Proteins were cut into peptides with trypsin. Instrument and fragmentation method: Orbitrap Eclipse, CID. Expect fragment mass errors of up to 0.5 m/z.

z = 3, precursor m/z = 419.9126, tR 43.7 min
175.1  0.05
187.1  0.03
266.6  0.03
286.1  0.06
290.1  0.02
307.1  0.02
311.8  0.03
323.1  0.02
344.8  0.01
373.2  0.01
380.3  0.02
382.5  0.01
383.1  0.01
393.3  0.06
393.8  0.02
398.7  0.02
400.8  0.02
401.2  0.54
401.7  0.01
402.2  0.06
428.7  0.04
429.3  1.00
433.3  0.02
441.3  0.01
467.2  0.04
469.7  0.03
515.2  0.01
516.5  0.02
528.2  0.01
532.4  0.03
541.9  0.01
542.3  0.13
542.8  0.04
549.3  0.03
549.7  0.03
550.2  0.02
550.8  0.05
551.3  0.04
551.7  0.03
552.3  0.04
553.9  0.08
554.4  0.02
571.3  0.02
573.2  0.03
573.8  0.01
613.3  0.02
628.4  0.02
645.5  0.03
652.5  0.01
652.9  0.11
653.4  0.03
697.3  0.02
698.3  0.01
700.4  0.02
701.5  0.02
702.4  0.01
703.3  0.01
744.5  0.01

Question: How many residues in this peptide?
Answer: The peptide is 8 residues long.

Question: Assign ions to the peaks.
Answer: 175.1 = y1 +R | 401.2 = y3 +PE | 613.3 = y5 +PD | 532.4 = b2 +[TMTpro]-AR | 645.5 = b3 +I | 429.3 = b5^2 +PD | 542.3 = b7^2 +PE

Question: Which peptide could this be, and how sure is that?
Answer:
- [TMTpro]-ARIPDPER (high, 99%)

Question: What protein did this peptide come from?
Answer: Phospho-2-dehydro-3-deoxyheptonate aldolase (KY5_2099c, A0A291Q6K7), residues 186 to 193.

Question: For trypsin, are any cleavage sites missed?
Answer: Missed after R2; count 1.

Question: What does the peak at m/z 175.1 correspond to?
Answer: The ion observed at m/z 175.1 is y1. It represents the last residue (R), charge 1+.

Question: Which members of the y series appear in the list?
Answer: y1, y3 and y5.